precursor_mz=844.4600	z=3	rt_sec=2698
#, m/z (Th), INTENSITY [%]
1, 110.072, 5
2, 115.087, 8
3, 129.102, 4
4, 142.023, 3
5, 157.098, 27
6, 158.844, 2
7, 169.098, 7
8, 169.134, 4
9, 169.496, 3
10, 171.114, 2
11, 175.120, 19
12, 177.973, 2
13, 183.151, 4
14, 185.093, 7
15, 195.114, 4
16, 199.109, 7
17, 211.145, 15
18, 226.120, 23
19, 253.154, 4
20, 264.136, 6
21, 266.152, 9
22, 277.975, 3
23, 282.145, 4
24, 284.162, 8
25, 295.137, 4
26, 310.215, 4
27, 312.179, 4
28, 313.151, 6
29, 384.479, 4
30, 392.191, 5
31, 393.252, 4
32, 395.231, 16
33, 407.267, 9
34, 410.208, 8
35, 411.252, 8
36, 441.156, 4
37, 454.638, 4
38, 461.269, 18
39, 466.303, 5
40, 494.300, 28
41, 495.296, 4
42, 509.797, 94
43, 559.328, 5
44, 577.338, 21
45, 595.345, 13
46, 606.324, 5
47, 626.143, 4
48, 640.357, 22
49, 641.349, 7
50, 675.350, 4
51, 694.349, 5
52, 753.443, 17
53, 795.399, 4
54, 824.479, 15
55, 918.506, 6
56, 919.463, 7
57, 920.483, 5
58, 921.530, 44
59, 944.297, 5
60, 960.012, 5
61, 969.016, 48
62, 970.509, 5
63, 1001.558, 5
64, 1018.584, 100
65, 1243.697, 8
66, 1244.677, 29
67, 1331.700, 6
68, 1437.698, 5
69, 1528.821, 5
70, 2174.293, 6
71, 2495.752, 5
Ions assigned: 175.120 = y1, 312.179 = y2, 411.252 = y3, 640.357 = y5, 753.443 = y6, 824.479 = y7, 921.530 = y8, 461.269 = y8++, 1018.584 = y9, 509.797 = y9++, 1244.677 = y11, 1331.700 = y12, 920.483 = y17++, 969.016 = y18++, 185.093 = b2, 282.145 = b3, 395.231 = b4, 494.300 = b5, 595.345 = b6, 1001.558 = y9-NH3, 960.012 = y18-H2O++, 264.136 = b3-H2O, 577.338 = b6-H2O, 157.098 = a2, 466.303 = a5, 169.098 = int. PA, 171.114 = int. TP-CO, 183.151 = int. PL-CO, 195.114 = int. PP, 199.109 = int. TP, 211.145 = int. PL, 226.120 = int. PQ, 266.152 = int. PPA, 284.162 = int. SPV, 310.215 = int. PLV, 313.151 = int. PQS, 407.267 = int. PPLV, 410.208 = int. PPQS, 606.324 = int. PPQSPV, 110.072 = imm(H)
Rank 1: SPPLVTPPQSPVSPQ[+0.9840]PPAITQVHR [0.90]; alternatively SPPLVTPPQ[+0.9840]SPVSPQPPAITQVHR [0.10]
The fragments leave the site open.
Precursor error: +1.5 ppm
Intensity explained: 83%
Protein: Smoothelin-like protein 2 (SMTNL2, Q2TAL5)
Taxon: Homo sapiens
Neutral mass: 2530.358 Da
Order taken from the database: S1-P2, P8-V12, P14-Q15, T20-Q21

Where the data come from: This one is from Homo sapiens. The fragmentation method was HCD.